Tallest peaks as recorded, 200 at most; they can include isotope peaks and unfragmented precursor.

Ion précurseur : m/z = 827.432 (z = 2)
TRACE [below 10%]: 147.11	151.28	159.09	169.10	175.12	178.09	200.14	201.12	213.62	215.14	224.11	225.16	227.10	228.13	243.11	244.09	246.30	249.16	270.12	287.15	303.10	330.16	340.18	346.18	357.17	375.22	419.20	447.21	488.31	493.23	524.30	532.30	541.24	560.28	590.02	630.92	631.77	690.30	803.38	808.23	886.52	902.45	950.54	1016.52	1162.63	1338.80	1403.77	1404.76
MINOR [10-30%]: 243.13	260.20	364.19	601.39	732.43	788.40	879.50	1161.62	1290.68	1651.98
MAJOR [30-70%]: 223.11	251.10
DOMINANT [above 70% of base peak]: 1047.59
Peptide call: SYLENPAFMLLDLK
Estimated probability: 99%
Modifications: none | Calculated monoisotopic mass: 1652.8484 Da | Matched intensity: 72% | Backbone bonds with an ion: 12 of 13 | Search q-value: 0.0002 | Precursor neutral mass: 1652.849 Da
Identified fragments:
- y1, 147.11
- y2, 260.20
- y3, 375.22
- y4, 488.31
- y5, 601.39
- y6, 732.43
- y7, 879.50
- y8, 950.54
- y9, 1047.59
- y9²⁺, 524.30
- y11, 1290.68
- y12, 1403.77
- b2, 251.10
- b3, 364.19
- b4, 493.23
- b3-H2O, 346.18
- a2, 223.11
- int. PA, 169.10
- int. LE-CO, 215.14
- int. LE, 243.13
- int. EN, 244.09
- int. LEN, 357.17
- int. PAFM, 447.21
- a2 M+1, 224.11

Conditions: Taxonomy: Homo sapiens. The sample: strain: HCT116; material: cells; treatment: doxorubicin and biotin; dose: doxorubicin 1 µM; biotin 50 µM; time: 24 h; medium: McCoy's 5A with dialyzed FBS; extract: streptavidin enrichment of biotinylated proteins. The digestion used trypsin. Spectrometer: Q Exactive. These are deconvoluted peaks, so an ion of higher charge, the precursor included, can appear at its 1+ m/z.